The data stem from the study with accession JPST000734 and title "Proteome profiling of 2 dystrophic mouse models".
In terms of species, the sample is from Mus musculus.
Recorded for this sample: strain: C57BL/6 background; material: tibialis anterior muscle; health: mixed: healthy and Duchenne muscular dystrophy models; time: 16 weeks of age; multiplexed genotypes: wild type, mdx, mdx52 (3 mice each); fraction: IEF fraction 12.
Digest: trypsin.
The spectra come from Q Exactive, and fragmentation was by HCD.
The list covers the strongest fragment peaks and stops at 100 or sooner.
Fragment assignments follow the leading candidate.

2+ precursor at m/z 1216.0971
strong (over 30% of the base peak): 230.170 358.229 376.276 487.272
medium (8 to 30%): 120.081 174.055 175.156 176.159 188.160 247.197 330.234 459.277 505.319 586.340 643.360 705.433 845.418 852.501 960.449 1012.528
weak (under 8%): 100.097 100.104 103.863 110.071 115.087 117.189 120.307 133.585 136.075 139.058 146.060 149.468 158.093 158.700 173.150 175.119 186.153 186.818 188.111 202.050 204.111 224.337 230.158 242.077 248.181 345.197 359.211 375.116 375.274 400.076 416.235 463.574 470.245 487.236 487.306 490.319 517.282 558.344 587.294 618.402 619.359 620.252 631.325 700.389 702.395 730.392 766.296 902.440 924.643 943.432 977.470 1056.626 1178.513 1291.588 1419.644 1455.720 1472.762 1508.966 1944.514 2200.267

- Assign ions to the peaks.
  {"120.081": "imm. F", "230.170": "tag ion", "330.234": "a1", "358.229": "b1", "375.116": "GSDD internal", "376.276": "y1", "459.277": "a2", "470.245": "b2-NH3", "487.272": "b2", "487.306": "y2-H2O", "505.319": "y2", "558.344": "a3", "586.340": "b3", "618.402": "y3", "620.252": "W(diox)IQC(cam) internal", "643.360": "b4", "702.395": "a5", "705.433": "y4", "730.392": "b5", "845.418": "b6", "852.501": "y5", "960.449": "b7", "1012.528": "y6", "1178.513": "b8", "1291.588": "b9", "1419.644": "b10"}

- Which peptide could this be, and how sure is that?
  (tmt)-QEVGSDDW(diox)IQC(cam)FSIEK(tmt) - very likely

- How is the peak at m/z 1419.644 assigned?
  m/z 1419.644, ion b10, the first 10 residues (QEVGSDDWIQ), charge 1+.

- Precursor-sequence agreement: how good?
  We calculate m/z 1216.0962, so the error is +0.7 ppm.

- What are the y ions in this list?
  y1, y2, y3, y4, y5 and y6.